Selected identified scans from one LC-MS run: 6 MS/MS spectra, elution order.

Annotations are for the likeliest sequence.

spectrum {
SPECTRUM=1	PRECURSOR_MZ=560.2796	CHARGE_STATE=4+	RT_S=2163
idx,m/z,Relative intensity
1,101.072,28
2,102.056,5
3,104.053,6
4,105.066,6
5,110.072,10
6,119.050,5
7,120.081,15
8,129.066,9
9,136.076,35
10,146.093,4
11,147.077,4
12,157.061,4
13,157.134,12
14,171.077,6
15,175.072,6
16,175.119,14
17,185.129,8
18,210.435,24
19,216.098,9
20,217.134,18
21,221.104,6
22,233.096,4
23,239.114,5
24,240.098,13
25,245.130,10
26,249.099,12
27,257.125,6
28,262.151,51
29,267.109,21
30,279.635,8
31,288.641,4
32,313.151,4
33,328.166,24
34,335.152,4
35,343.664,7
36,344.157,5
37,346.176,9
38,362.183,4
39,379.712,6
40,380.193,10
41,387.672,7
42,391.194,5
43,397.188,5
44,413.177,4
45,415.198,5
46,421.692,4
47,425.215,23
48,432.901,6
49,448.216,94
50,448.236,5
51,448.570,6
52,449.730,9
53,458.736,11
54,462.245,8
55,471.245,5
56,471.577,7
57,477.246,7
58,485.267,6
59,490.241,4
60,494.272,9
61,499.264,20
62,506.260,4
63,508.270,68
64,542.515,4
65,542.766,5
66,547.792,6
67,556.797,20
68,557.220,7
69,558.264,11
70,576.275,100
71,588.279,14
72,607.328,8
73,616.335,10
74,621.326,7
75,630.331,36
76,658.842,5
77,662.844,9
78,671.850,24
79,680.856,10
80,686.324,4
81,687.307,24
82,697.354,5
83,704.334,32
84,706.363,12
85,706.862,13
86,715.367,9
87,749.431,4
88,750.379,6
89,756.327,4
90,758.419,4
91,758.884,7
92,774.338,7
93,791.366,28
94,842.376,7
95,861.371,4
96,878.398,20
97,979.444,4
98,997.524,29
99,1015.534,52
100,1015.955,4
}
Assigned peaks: 175.119 (y1), 262.151 (y2), 391.194 (y3), 448.216 (y4), 576.275 (y5), 288.641 (y5++), 704.334 (y6), 791.366 (y7), 878.398 (y8), 979.444 (y9), 267.109 (b2), 380.193 (b3), 458.736 (b8++), 1015.534 (b9), 508.270 (b9++), 556.797 (b10++), 630.331 (b11++), 680.856 (b12++), 216.098 (y4-NH3++), 558.264 (y5-H2O), 279.635 (y5-H2O++), 686.324 (y6-H2O), 687.307 (y6-NH3), 343.664 (y6-H2O++), 344.157 (y6-NH3++), 774.338 (y7-NH3), 387.672 (y7-NH3++), 861.371 (y8-NH3), 249.099 (b2-H2O), 362.183 (b3-H2O), 490.241 (b4-H2O), 449.730 (b8-H2O++), 997.524 (b9-H2O), 499.264 (b9-H2O++), 547.792 (b10-H2O++), 671.850 (b12-H2O++), 715.367 (b13-H2O++), 758.884 (b14-H2O++), 102.056 (a1), 239.114 (a2), 147.077 (int. SS-CO), 157.061 (int. SS-H2O), 175.072 (int. SS), 217.134 (int. PF-CO), 245.130 (int. PF), 257.125 (int. QQ), 328.166 (int. PFT-H2O), 346.176 (int. PFT), 101.072 (Q immonium), 110.072 (H immonium), 120.081 (F immonium)
Sequences that fit:
- EHLQIHTGVPFTSSQQGESR, secure
Theoretical neutral mass: 2237.0825 Da
Error: +3.0 ppm
Organism: Homo sapiens

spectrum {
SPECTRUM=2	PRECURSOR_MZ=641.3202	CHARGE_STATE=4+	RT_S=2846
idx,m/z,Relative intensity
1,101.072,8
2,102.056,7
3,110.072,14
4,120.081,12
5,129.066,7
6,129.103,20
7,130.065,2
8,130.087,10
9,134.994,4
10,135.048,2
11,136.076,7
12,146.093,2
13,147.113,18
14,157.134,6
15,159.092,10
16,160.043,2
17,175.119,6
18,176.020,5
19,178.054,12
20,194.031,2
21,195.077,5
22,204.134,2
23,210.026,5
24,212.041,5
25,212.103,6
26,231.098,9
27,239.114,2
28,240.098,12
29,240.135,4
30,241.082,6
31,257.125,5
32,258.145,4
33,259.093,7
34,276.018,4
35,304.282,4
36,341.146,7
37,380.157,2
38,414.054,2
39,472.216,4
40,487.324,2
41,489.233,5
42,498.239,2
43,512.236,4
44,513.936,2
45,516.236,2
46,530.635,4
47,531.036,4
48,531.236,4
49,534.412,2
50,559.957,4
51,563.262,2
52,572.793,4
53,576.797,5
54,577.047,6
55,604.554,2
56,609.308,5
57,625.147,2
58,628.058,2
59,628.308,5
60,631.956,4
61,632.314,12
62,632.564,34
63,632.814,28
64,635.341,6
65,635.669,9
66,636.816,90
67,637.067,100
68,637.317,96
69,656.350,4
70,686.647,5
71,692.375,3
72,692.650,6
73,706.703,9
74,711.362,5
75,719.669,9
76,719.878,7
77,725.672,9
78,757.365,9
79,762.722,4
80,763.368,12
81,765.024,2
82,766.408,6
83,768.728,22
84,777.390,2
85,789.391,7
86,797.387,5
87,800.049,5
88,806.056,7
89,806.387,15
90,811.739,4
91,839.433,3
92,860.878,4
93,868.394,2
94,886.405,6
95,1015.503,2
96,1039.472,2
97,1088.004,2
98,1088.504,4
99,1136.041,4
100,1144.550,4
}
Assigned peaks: 147.113 (y1), 487.324 (y4), 719.878 (y11++), 513.936 (y12+++), 706.703 (y17+++), 768.728 (y18+++), 576.797 (y18++++), 811.739 (y19+++), 259.093 (b2), 886.405 (b7), 512.236 (b8++), 692.650 (b16+++), 1088.004 (b17++), 725.672 (b17+++), 1144.550 (b18++), 763.368 (b18+++), 806.056 (b19+++), 129.103 (y1-H2O), 130.087 (y1-NH3), 258.145 (y2-NH3), 711.362 (y11-NH3++), 241.082 (b2-H2O), 868.394 (b7-H2O), 1136.041 (b18-NH3++), 102.056 (a1), 231.098 (a2), 636.816 (parent-H2O++++), 637.067 (parent-NH3++++), 239.114 (int. HT), 257.125 (int. QQ), 472.216 (int. TQQN), 101.072 (Q immonium), 110.072 (H immonium), 120.081 (F immonium), 136.076 (Y immonium), 159.092 (W immonium), 577.047 (y18++++ isotope), 637.317 (parent-NH3++++ isotope), 806.387 (b19+++ isotope), 1088.504 (b17++ isotope)
Sequences that fit:
- EEWGRLDHTQQNFYRDVLQK, secure
Theoretical neutral mass: 2561.2411 Da
Error: +4.1 ppm
Organism: Homo sapiens

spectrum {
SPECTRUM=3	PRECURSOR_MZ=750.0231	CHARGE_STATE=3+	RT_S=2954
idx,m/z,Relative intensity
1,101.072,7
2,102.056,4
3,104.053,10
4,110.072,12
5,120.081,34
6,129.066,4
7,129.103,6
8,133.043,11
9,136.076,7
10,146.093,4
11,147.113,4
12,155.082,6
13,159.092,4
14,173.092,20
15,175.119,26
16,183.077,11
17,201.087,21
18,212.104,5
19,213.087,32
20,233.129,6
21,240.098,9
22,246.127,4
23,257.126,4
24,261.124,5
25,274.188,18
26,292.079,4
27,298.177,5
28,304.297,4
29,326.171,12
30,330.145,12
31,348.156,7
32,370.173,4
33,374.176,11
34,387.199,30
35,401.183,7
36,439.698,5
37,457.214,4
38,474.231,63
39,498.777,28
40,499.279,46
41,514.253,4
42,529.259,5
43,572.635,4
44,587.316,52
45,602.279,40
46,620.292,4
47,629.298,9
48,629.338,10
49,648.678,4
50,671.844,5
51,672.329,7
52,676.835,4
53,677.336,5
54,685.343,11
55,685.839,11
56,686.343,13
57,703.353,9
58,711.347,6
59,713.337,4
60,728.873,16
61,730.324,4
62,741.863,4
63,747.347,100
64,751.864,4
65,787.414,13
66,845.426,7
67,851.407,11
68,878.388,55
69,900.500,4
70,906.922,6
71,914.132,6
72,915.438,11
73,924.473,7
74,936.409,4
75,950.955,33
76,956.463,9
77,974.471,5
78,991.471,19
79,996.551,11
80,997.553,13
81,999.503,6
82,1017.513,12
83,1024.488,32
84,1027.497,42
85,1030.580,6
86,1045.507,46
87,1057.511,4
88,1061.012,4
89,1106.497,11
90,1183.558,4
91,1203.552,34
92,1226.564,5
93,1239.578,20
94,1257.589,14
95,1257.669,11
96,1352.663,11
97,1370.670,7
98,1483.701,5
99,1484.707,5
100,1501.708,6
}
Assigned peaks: 175.119 (y1), 387.199 (y3), 474.231 (y4), 587.316 (y5), 747.347 (y6), 374.176 (y6++), 878.388 (y7), 439.698 (y7++), 991.471 (y8), 1106.497 (y9), 1203.552 (y10), 602.279 (y10++), 851.407 (y15++), 915.438 (y16++), 950.955 (y17++), 1024.488 (y18++), 201.087 (b2), 348.156 (b3), 703.353 (b6), 974.471 (b9), 1045.507 (b10), 1257.589 (b12), 629.298 (b12++), 1370.670 (b13), 685.839 (b13++), 1501.708 (b14), 370.173 (y3-NH3), 730.324 (y6-NH3), 906.922 (y16-NH3++), 183.077 (b2-H2O), 330.145 (b3-H2O), 401.183 (b4-H2O), 685.343 (b6-H2O), 956.463 (b9-H2O), 1027.497 (b10-H2O), 514.253 (b10-H2O++), 1239.578 (b12-H2O), 620.292 (b12-H2O++), 1352.663 (b13-H2O), 676.835 (b13-H2O++), 1483.701 (b14-H2O), 102.056 (a1), 173.092 (a2), 1017.513 (a10), 213.087 (int. PD), 292.079 (int. MC(cam)), 298.177 (int. LSP), 326.171 (int. PDL), 457.214 (int. PDLM), 101.072 (Q immonium), 104.053 (M immonium), 120.081 (F immonium), 133.043 (C(cam) immonium), 677.336 (b13-H2O++ isotope), 686.343 (b13++ isotope), 1484.707 (b14-H2O isotope)
Sequences that fit:
- EAFAQRPSSAPDLMC(cam)LSPDR, secure
Theoretical neutral mass: 2247.0412 Da
Error: +2.8 ppm
Organism: Homo sapiens

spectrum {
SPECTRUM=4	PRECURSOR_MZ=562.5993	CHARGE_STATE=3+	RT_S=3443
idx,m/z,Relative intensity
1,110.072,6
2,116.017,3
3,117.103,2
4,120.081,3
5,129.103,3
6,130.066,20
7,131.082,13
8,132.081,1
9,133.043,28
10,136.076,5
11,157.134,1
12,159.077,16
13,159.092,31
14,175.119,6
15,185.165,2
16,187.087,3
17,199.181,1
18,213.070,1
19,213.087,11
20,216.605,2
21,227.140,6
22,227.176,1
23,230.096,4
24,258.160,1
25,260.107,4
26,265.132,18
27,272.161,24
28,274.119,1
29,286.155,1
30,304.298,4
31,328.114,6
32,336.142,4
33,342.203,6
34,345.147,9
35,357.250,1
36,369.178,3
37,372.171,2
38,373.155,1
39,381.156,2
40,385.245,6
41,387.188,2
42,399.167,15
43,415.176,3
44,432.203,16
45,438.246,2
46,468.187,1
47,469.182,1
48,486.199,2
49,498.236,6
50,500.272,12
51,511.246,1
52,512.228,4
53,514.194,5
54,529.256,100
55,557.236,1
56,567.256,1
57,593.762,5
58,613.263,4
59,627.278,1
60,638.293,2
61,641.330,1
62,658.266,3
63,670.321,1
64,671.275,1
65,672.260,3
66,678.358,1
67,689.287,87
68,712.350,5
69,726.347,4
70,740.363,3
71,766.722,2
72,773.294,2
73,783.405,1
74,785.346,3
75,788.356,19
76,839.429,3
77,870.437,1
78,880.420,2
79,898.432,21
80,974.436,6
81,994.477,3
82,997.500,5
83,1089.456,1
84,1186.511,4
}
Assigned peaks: 175.119 (y1), 432.203 (y3), 216.605 (y3++), 529.256 (y4), 265.132 (y4++), 689.287 (y5), 345.147 (y5++), 788.356 (y6), 974.436 (y7), 1089.456 (y8), 1186.511 (y9), 593.762 (y9++), 159.077 (b2), 272.161 (b3), 385.245 (b4), 500.272 (b5), 712.350 (b7), 898.432 (b8), 997.500 (b9), 415.176 (y3-NH3), 511.246 (y4-H2O), 512.228 (y4-NH3), 672.260 (y5-NH3), 880.420 (b8-H2O), 131.082 (a2), 357.250 (a4), 870.437 (a8), 199.181 (int. LL-CO), 213.087 (int. DP), 227.176 (int. LL), 258.160 (int. WV-CO), 260.107 (int. VC(cam)), 286.155 (int. WV), 328.114 (int. DPD), 342.203 (int. LLD), 399.167 (int. PDW), 498.236 (int. PDWV), 514.194 (int. DPDW), 658.266 (int. PDWVC(cam)), 133.043 (C(cam) immonium), 159.092 (W immonium)
Sequences that fit:
- SALLDPDWVC(cam)PPC(cam)R, secure
Theoretical neutral mass: 1684.7701 Da
Error: +3.5 ppm
Organism: Homo sapiens

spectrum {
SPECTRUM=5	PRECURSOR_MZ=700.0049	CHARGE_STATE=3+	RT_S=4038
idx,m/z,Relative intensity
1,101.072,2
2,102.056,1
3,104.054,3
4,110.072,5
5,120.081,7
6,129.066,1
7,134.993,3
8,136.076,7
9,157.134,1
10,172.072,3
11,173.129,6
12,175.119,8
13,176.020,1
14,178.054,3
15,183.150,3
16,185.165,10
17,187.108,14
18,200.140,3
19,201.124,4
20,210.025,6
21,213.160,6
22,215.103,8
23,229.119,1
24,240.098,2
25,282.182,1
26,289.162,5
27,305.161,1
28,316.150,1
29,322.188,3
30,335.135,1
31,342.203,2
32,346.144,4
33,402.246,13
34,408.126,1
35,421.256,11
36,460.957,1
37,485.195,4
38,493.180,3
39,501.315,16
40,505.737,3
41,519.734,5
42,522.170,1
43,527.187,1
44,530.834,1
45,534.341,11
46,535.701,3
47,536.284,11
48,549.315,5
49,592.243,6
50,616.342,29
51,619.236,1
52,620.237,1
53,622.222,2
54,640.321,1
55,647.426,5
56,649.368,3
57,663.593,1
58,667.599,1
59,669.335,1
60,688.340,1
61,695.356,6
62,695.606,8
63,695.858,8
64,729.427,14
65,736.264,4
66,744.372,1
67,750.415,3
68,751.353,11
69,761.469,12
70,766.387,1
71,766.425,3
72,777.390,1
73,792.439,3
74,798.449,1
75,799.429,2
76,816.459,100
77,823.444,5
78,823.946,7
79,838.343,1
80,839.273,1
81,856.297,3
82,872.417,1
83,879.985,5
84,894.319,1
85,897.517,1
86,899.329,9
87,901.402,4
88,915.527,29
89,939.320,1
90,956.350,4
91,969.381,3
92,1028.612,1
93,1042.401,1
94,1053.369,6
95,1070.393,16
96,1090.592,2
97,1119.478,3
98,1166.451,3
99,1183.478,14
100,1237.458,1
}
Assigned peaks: 175.119 (y1), 289.162 (y2), 402.246 (y3), 501.315 (y4), 616.342 (y5), 729.427 (y6), 816.459 (y7), 915.527 (y8), 1028.612 (y9), 215.103 (b2), 346.144 (b3), 493.180 (b4), 622.222 (b5), 736.264 (b6), 899.329 (b7), 956.350 (b8), 1070.393 (b9), 1183.478 (b10), 798.449 (y7-H2O), 799.429 (y7-NH3), 897.517 (y8-H2O), 939.320 (b8-NH3), 1053.369 (b9-NH3), 1119.478 (b10-CH4SO), 1166.451 (b10-NH3), 187.108 (a2), 1042.401 (a9), 172.072 (int. GN), 173.129 (int. SL-CO), 185.165 (int. LV-CO), 201.124 (int. SL), 213.160 (int. LV), 229.119 (int. LD), 316.150 (int. SLD), 335.135 (int. NYG), 408.126 (int. MM(ox)E), 522.170 (int. MM(ox)EN), 102.056 (E immonium), 104.054 (M immonium), 136.076 (Y immonium)
Sequences that fit:
- DVMM(ox)ENYGNLVSLDVLNR, probable
Theoretical neutral mass: 2096.9871 Da
Error: +2.8 ppm
Organism: Homo sapiens

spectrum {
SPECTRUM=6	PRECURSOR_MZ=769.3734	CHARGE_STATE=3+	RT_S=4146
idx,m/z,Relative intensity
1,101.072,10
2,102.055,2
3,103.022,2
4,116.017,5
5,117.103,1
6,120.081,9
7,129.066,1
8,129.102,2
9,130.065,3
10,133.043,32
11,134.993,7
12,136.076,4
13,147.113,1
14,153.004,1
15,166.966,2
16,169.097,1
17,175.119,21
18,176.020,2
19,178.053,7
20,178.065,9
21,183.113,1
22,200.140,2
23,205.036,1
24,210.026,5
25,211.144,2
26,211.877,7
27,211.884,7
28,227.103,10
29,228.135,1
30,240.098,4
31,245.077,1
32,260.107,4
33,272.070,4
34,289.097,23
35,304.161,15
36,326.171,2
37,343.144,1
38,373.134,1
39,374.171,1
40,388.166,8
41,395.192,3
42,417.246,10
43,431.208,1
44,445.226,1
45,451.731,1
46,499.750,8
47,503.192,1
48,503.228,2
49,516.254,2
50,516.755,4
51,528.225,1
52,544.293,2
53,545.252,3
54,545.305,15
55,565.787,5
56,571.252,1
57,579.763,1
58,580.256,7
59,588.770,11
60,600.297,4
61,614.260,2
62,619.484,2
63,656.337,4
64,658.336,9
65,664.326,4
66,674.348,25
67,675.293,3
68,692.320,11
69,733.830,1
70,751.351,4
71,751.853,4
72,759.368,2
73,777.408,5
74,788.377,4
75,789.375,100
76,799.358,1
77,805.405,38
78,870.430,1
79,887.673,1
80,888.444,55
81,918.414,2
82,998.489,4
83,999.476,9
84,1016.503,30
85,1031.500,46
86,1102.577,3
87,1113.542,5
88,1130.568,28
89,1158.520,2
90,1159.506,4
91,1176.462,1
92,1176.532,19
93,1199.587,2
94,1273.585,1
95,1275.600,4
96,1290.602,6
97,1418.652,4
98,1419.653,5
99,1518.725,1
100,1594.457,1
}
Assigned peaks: 175.119 (y1), 304.161 (y2), 417.246 (y3), 545.305 (y4), 674.348 (y5), 789.375 (y6), 395.192 (y6++), 888.444 (y7), 1016.503 (y8), 1176.532 (y9), 588.770 (y9++), 1275.600 (y10), 751.351 (y12++), 211.144 (b2), 544.293 (b4), 658.336 (b5), 805.405 (b6), 1031.500 (b8), 1130.568 (b9), 1290.602 (b10), 1418.652 (b11), 656.337 (y5-H2O), 870.430 (y7-H2O), 998.489 (y8-H2O), 999.476 (y8-NH3), 499.750 (y8-H2O++), 1158.520 (y9-H2O), 1159.506 (y9-NH3), 579.763 (y9-H2O++), 580.256 (y9-NH3++), 788.377 (b6-NH3), 1113.542 (b9-NH3), 777.408 (a6), 1102.577 (a9), 200.140 (int. QV-CO), 227.103 (int. PE), 228.135 (int. QV), 245.077 (int. DE), 260.107 (int. VC(cam)), 289.097 (int. C(cam)Q), 326.171 (int. PEV), 373.134 (int. DEQ), 374.171 (int. FPE), 388.166 (int. VC(cam)Q), 431.208 (int. PFW), 503.192 (int. C(cam)QVD), 545.252 (int. PFWN), 614.260 (int. PEVC(cam)Q), 692.320 (int. PFWNF), 101.072 (Q immonium), 102.055 (E immonium), 120.081 (F immonium), 133.043 (C(cam) immonium), 751.853 (y12++ isotope), 1419.653 (b11 isotope)
Sequences that fit:
- IPFWNFPEVC(cam)QVDEQIER, secure
Theoretical neutral mass: 2305.0838 Da
Error: +6.3 ppm
Organism: Homo sapiens

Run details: The origin of the sample is Homo sapiens. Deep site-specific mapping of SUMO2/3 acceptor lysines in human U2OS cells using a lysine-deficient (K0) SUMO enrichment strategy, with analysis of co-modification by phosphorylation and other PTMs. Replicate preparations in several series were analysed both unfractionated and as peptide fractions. The protease here was trypsin. Acquired with HCD fragmentation.